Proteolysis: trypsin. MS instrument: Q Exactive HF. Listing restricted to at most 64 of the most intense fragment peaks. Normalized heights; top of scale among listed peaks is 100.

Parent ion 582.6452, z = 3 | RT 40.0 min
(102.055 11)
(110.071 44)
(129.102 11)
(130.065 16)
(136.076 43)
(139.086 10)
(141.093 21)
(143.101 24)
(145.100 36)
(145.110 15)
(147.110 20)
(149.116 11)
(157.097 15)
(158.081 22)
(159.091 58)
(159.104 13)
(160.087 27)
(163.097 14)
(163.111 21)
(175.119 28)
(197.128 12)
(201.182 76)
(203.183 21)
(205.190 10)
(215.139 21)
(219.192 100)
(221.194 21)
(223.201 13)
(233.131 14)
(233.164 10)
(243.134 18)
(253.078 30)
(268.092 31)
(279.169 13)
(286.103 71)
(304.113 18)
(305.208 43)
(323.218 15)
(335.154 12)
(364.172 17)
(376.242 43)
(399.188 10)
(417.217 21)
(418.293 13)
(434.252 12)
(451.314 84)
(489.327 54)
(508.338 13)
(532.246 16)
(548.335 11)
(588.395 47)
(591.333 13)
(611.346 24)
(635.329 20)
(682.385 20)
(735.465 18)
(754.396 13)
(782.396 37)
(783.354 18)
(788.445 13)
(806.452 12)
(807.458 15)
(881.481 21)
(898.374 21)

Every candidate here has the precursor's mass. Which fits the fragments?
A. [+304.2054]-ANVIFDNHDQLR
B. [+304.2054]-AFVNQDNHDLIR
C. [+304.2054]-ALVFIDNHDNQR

It's C: [+304.2054]-ALVFIDNHDNQR.

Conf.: 99%
Ions assigned: 175.119: y1+ | 417.217: y3+ | 532.246: y4+ | 335.154: y5++ | 783.354: y6+ | 898.374: y7+ | 376.242: b1+ | 489.327: b2+ | 588.395: b3+ | 735.465: b4+ | 110.071: imm. H | 305.208: tag ion